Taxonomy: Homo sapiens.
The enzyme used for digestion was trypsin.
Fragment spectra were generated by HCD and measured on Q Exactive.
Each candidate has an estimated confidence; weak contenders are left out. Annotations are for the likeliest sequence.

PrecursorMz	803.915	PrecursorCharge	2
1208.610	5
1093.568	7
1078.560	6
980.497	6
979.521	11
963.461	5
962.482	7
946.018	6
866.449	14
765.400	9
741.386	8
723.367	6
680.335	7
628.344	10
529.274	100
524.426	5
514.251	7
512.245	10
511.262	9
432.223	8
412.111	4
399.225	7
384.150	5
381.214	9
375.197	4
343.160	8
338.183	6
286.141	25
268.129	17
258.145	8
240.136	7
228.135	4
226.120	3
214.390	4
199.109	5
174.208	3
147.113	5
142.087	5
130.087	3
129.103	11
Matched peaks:
- 147.113: y(1)
- 375.197: y(4)
- 432.223: y(5)
- 529.274: y(6)
- 628.344: y(7)
- 765.400: y(8)
- 866.449: y(9)
- 979.521: y(10)
- 1093.568: y(11)
- 1208.610: y(12)
- 142.087: b(1)
- 199.109: b(2)
- 286.141: b(3)
- 399.225: b(4)
- 514.251: b(5)
- 741.386: b(7)
- 1078.560: b(10)
- 129.103: y(1)-H2O
- 130.087: y(1)-NH3
- 512.245: y(6)-NH3
- 268.129: b(3)-H2O
- 381.214: b(4)-H2O
- 723.367: b(7)-H2O
- 258.145: a(3)
- 228.135: int(NI)
- 338.183: int(THV)
- 343.160: int(LDN)
Top candidate: (fo)-IGSLDNITHVPGGGNK, more likely than not, 80%